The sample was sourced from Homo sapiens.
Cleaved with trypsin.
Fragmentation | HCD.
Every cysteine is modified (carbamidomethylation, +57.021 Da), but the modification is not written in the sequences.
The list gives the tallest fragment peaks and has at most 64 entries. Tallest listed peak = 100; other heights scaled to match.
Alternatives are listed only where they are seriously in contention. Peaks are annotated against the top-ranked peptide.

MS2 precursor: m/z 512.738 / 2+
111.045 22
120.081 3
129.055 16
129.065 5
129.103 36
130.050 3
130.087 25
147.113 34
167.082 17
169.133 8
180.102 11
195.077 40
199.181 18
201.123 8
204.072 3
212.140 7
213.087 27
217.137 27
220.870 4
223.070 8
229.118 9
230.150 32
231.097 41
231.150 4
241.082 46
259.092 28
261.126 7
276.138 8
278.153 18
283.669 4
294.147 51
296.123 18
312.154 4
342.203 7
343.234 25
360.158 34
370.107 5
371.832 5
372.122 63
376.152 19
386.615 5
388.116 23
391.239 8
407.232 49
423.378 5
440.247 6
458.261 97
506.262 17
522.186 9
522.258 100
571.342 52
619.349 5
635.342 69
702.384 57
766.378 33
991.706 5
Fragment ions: 147.113 is y1; 294.147 is y2; 407.232 is y3; 522.258 is y4; 635.342 is y5; 766.378 is y6; 259.092 is b2; 129.103 is y1-H2O; 130.087 is y1-NH3; 230.150 is y2-CH4SO; 276.138 is y2-H2O; 343.234 is y3-CH4SO; 458.261 is y4-CH4SO; 571.342 is y5-CH4SO; 702.384 is y6-CH4SO; 241.082 is b2-H2O; 372.122 is b3-H2O; 231.097 is a2; 201.123 is internal LD-CO; 229.118 is internal LD; 261.126 is internal IM[+15.9949]; 342.203 is internal LDI; 360.158 is internal MLD; 376.152 is internal DIM[+15.9949]
Proposed peptide: EEMLDIM[+15.9949]K (secure, 98%)
Modifications: oxidation on M7; Elemental formula: C42H73N9O16S2; Intensity explained: 72%; Residues the ladder does not order: none